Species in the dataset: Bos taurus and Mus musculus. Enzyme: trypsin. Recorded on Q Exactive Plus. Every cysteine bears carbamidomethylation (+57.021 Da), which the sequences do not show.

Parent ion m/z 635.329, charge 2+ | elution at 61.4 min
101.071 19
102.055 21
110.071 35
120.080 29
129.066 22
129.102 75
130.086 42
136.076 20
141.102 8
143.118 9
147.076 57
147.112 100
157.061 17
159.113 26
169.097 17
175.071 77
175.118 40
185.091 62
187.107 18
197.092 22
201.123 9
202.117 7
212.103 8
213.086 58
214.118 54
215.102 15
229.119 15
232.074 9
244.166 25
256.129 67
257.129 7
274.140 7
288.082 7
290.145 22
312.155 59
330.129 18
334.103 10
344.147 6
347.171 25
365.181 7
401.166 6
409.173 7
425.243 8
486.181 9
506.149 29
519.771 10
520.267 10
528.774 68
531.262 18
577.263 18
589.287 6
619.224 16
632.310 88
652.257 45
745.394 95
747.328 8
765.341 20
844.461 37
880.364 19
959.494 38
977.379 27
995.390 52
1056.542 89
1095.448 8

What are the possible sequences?
VNPDVLTNNQR
Assignment confidence: 0.99

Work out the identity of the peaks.
m/z 101.071: immonium Q
m/z 175.118: y1
m/z 197.092: b2-NH3
m/z 214.118: b2
m/z 312.155: int(PDV)
m/z 409.173: b4-NH3
m/z 519.771: y9-H2O++
m/z 528.774: y9++
m/z 531.262: y4
m/z 632.310: y5
m/z 745.394: y6
m/z 844.461: y7
m/z 959.494: y8
m/z 1056.542: y9

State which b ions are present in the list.
b2.